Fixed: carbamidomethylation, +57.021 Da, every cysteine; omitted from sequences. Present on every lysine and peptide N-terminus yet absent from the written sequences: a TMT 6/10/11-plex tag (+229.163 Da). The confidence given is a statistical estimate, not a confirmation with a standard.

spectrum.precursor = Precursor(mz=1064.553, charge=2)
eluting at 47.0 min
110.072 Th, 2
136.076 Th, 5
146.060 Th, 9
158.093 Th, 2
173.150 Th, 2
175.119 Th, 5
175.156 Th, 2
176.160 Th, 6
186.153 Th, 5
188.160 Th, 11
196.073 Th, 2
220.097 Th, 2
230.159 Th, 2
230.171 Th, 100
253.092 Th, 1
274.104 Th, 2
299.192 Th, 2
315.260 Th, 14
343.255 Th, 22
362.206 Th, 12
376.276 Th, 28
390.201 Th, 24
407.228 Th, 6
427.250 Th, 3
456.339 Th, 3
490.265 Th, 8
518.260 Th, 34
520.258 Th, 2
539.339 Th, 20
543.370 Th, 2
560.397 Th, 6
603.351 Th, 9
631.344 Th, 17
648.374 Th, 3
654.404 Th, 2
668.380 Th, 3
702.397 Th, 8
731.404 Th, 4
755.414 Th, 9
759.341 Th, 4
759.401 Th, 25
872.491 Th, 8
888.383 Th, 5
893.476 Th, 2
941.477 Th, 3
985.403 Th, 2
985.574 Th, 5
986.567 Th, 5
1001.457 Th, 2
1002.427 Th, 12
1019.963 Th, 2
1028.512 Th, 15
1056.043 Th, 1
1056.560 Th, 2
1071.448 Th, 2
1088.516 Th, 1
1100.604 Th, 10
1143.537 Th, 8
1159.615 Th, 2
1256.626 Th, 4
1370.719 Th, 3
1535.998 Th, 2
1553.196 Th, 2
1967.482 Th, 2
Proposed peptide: CQLQLLDSGESEYK
Confidence: secure
Next best: none found
Elemental formula: C86[13C]8H152N20[15N]2O31S; Calculated mass: 2127.0924 Da; Share of listed intensity explained: 68%; Backbone bonds with an ion: 12 of 13; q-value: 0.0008; Protein match: Protein mono-ADP-ribosyltransferase PARP3 (Parp3, Q3ULW8); Organism: Mus musculus; Neutral mass: 2127.091 Da; Order not fixed by the main ion series: G9-E10
What each peak is: imm. Y = 136.08, cleaved tag = 230.17, int. SGE = 274.10, a1 = 362.21, y1 = 376.28, b1 = 390.20, a2 = 490.27, b2 = 518.26, y2 = 539.34, a3 = 603.35, b3 = 631.34, y3 = 668.38, a4 = 731.40, y4 = 755.41, b4 = 759.40, b5 = 872.49, y6 = 941.48, b6 = 985.57, y7 = 1028.51, precursor-17^2+ = 1056.04, b7 = 1100.60, y8 = 1143.54, y9 = 1256.63

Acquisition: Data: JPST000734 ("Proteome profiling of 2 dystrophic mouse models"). Sample source (organism): Mus musculus. Conditions of this sample: strain: C57BL/6 background; material: tibialis anterior muscle; health: mixed: healthy and Duchenne muscular dystrophy models; time: 80 weeks of age; multiplexed genotypes: wild type, mdx, mdx52 (3 mice each); fraction: IEF fraction 29. Digested with trypsin. Instrument: Q Exactive; fragmentation: HCD.